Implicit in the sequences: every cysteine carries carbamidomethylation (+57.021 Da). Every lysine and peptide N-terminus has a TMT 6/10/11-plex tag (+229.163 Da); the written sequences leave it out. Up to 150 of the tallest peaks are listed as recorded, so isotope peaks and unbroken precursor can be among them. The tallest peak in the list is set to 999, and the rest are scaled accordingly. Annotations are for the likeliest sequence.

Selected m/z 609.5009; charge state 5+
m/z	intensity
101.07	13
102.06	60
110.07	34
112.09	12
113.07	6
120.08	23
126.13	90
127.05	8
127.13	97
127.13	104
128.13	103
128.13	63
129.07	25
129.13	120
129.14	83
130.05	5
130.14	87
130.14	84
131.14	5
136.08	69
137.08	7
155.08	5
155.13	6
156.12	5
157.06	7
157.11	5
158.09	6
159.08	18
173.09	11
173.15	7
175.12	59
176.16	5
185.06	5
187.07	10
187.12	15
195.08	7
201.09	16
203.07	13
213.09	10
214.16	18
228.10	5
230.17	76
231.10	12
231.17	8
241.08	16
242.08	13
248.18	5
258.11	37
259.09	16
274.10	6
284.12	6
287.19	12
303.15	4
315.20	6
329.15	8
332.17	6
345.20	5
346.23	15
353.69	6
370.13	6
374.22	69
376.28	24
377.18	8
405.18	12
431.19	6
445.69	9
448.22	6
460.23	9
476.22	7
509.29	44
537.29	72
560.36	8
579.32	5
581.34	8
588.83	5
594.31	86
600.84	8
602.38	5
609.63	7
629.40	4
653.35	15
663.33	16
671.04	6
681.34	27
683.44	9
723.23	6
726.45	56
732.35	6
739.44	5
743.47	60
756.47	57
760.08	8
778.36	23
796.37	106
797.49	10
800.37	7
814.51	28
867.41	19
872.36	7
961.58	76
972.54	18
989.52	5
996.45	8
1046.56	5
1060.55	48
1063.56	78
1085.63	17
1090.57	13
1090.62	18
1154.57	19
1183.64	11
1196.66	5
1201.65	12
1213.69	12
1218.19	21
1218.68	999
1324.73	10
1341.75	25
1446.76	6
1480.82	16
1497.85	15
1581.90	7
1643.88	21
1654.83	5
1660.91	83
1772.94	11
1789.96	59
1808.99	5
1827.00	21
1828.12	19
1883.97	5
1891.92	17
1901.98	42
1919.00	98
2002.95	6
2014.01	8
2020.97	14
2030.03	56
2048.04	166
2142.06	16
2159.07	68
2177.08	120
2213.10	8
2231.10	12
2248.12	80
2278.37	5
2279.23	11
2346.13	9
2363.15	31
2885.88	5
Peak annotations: 175.12 y1 +R; 756.47 y4 +HSK; 972.54 y6 +SE; 1085.63 y7 +L; 1213.69 y8 +Q; 1341.75 y9 +Q; 1497.85 y10 +R; 1660.91 y11 +Y; 1789.96 y12 +E; 1919.00 y13 +E; 2048.04 y14 +E; 2177.08 y15 +E; 2248.12 y16 +A; 2363.15 y17 +D; 287.19 b1 +G; 374.22 b2 +S; 537.29 b3 +Y; 594.31 b4 +G; 681.34 b5 +S; 796.37 b6 +D; 867.41 b7 +A; 996.45 b8 +E; 157.11 y1-H2O; 158.09 y1-NH3; 602.38 y3-NH3; 739.44 y4-NH3; 1196.66 y8-NH3; 1324.73 y9-NH3; 1480.82 y10-NH3; 1643.88 y11-NH3; 1772.94 y12-NH3; 1901.98 y13-NH3; 2030.03 y14-H2O; 2159.07 y15-H2O; 2231.10 y16-NH3; 2346.13 y17-NH3; 663.33 b5-H2O; 778.36 b6-H2O; 346.23 a2; 509.29 a3; 653.35 a5; 159.08 DA-CO internal; 173.09 AE-CO internal; 185.06 SD-H2O internal; 187.07 DA internal; 201.09 AE internal; 203.07 SD internal; 231.10 EE-CO internal; 241.08 EE-H2O internal; 259.09 EE internal; 274.10 SDA internal; 101.07 immonium Q; 102.06 immonium E; 110.07 immonium H; 112.09 immonium R-NH3; 136.08 immonium Y; 230.17 tag ion; 126.13 tag reporter; 127.13 tag reporter; 127.13 tag reporter; 128.13 tag reporter; 128.13 tag reporter; 129.13 tag reporter; 129.14 tag reporter; 130.14 tag reporter; 130.14 tag reporter; 131.14 tag reporter; 137.08 immonium Y isotope; 231.17 tag ion isotope
Top candidate: GSYGSDAEEEEYRQQLSEHSKR
Confidence in the match: 0.99
Other possibilities: none in contention
Mods: only the fixed ones
Precursor error: -0.1 ppm
Bonds covered: 18 of 21
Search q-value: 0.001
Taxon: Homo sapiens

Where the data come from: Material from Homo sapiens was analysed. Recorded for this sample: strain: iPSC line with NKX2-1 GFP and SFTPC tdTomato reporters; material: iPSC-derived alveolar epithelial type 2 cells; genotype: doxycycline-inducible KRAS G12D in AAVS1; extract: whole proteome; tmt mix: doxycycline vs vehicle. Cleaved with trypsin. Measured on Q Exactive HF-X. Charge deconvolution was applied to those fragments whose charge was readable.